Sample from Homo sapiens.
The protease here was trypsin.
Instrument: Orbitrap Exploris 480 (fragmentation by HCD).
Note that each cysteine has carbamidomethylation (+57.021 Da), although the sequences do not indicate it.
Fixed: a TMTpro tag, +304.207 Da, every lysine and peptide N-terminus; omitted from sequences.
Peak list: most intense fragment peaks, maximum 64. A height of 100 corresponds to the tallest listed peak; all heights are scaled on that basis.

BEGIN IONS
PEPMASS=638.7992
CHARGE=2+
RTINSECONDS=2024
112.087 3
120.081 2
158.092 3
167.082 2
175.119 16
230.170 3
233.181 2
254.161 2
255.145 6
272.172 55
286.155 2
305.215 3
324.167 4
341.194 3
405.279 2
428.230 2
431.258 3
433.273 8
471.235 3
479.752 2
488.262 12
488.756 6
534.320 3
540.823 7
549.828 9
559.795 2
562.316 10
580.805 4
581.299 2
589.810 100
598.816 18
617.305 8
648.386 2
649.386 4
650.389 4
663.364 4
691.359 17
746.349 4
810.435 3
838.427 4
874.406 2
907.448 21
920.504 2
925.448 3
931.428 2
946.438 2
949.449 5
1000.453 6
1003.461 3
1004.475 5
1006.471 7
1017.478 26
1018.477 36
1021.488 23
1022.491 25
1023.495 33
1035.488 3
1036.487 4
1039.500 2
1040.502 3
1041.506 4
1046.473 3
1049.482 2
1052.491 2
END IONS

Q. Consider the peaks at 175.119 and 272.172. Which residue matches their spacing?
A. The residue matching the gap of 97.053 is proline (P), residue mass 97.053.

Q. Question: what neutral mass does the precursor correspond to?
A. 1275.584 Da, i.e. (m/z − 1.00728) × 2.

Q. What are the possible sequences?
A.
#1 QEEFS(ph)PR | 99%

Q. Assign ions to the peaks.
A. 112.087: immonium R-NH3, 120.081: immonium F, 158.092: y1-NH3, 175.119: y1, 254.161: y2-H2O, 255.145: y2-NH3, 272.172: y2, 305.215: cleaved tag, 341.194: y3-H3PO4, 405.279: a1, 433.273: b1, 488.262: y4-H3PO4, 534.320: a2, 562.316: b2, 589.810: p-H3PO4++, 617.305: y5-H3PO4, 663.364: a3, 691.359: b3, 746.349: y6-H3PO4, 810.435: a4, 838.427: b4, 907.448: b5-H3PO4

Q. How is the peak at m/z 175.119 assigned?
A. At m/z 175.119: y1, corresponding to the last residue (R), charge 1+.

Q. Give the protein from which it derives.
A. Nuclear receptor corepressor 1 (NCOR1, O75376), residues 1107 to 1113.

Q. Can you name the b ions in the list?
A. b1, b2, b3 and b4.

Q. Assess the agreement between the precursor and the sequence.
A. The theoretical value, m/z 638.7983, yields a relative error of +1.3 ppm.